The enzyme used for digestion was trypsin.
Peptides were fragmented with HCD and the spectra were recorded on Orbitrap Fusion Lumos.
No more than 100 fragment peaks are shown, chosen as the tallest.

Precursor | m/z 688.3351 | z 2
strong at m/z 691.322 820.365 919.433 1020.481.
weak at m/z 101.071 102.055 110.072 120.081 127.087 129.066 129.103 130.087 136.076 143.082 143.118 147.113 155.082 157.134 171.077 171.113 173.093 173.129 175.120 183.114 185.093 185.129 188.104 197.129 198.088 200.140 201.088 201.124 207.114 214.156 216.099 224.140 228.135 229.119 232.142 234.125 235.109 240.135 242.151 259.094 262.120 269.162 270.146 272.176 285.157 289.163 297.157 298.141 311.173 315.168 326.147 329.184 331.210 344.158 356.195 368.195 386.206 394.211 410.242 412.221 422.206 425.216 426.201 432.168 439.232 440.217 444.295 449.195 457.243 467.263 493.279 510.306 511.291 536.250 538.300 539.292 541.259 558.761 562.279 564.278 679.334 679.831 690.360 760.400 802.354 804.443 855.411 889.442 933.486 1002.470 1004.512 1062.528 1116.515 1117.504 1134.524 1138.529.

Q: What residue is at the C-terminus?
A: Arginine, i.e. R.

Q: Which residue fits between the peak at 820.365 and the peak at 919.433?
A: The spacing of 99.068 matches valine (V), whose residue mass is 99.068.

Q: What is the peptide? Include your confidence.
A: AGINTVEELC(cam)NR (confident)

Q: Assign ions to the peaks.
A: {"820.37": "y6", "919.43": "y7", "691.32": "y5", "1020.48": "y8", "1134.52": "y9", "562.28": "y4", "449.20": "y3", "216.10": "NT internal", "175.12": "y1", "228.14": "IN internal", "242.15": "b3", "1117.50": "y9-NH3", "311.17": "INT-H2O internal", "143.12": "GI-CO internal", "439.23": "b5-H2O", "198.09": "NT-H2O internal", "802.35": "y6-H2O", "289.16": "y2", "297.16": "NTV-H2O internal", "356.20": "b4", "285.16": "GIN internal", "558.76": "y9-H2O++", "538.30": "b6-H2O", "188.10": "NT-CO internal", "457.24": "b5", "183.11": "TV-H2O internal", "1116.52": "y9-H2O", "171.11": "GI internal", "173.13": "TV-CO internal", "201.12": "TV internal", "679.83": "precursor-NH3++", "1002.47": "y8-H2O", "315.17": "NTV internal", "329.18": "INT internal", "432.17": "y3-NH3", "214.16": "a3", "200.14": "IN-CO internal", "129.07": "b2", "259.09": "EE internal", "102.06": "imm(E)", "440.22": "b5-NH3", "386.21": "GINT internal", "679.33": "precursor-H2O++", "101.07": "a2", "224.14": "b3-H2O", "229.12": "VE internal"}

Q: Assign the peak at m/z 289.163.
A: m/z 289.163 corresponds to y2, i.e. the last 2 residues (NR), charge 1+.